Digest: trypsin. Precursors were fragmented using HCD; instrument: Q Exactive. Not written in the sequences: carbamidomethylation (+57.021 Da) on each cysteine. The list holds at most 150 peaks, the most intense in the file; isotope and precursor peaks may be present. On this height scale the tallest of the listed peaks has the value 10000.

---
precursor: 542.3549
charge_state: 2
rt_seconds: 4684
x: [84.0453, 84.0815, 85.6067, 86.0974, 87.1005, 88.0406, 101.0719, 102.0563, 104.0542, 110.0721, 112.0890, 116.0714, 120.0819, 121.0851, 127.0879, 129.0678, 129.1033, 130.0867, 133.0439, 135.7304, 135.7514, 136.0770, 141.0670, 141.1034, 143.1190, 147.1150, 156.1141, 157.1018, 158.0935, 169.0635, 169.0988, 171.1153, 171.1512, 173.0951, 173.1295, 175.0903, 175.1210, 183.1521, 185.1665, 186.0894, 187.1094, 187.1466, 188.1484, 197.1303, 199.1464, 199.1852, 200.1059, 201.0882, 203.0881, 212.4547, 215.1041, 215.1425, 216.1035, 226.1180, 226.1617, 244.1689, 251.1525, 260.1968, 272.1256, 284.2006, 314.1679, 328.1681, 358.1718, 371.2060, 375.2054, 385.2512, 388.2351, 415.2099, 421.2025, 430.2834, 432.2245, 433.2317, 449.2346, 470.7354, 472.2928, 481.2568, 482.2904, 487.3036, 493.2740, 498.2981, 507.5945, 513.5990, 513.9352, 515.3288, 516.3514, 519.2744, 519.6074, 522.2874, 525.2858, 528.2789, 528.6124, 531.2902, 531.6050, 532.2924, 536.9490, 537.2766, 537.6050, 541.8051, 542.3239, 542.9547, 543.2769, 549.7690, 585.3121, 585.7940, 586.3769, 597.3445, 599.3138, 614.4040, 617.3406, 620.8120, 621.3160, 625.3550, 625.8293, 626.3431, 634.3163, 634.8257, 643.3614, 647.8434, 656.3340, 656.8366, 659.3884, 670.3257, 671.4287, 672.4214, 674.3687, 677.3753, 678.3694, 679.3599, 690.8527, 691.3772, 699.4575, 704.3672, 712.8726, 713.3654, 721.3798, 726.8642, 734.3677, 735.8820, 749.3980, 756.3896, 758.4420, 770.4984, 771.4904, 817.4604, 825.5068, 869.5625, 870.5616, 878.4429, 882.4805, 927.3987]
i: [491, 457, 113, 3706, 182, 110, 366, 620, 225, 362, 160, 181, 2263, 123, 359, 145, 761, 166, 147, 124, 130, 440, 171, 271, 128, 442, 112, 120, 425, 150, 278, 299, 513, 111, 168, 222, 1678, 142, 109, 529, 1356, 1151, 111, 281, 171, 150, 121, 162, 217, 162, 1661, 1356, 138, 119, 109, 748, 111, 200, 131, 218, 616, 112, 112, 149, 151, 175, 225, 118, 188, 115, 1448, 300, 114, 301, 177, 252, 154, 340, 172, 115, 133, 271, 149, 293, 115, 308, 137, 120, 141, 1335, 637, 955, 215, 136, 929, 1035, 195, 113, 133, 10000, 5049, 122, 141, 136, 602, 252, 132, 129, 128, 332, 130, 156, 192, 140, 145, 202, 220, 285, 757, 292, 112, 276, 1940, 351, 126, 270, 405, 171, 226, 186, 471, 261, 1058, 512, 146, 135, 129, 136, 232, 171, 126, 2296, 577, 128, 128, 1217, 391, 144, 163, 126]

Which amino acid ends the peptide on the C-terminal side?
R, that is, arginine.

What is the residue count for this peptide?
11 amino acid residues.

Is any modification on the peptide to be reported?
No, none.

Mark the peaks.
- 175.1210: y1+ +R
- 388.2351: y4+ +GVG
- 487.3036: y5+ +V
- 586.3769: y6+ +V
- 699.4575: y7+ +I
- 770.4984: y8+ +A
- 869.5625: y9+ +V
- 215.1425: b2+ +TL
- 385.2512: b4+ +VA
- 158.0935: y1-NH3+
- 371.2060: y4-NH3+
- 197.1303: b2-H2O+
- 187.1466: a2+
- 284.2006: internal LVA
- 86.0974: immonium L/I
- 112.0890: immonium R-NH3
- 87.1005: immonium L/I M+1
- 188.1484: a2+ M+1
- 870.5616: y9+ M+1

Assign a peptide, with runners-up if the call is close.
* TLVAIVVGVGR [confident]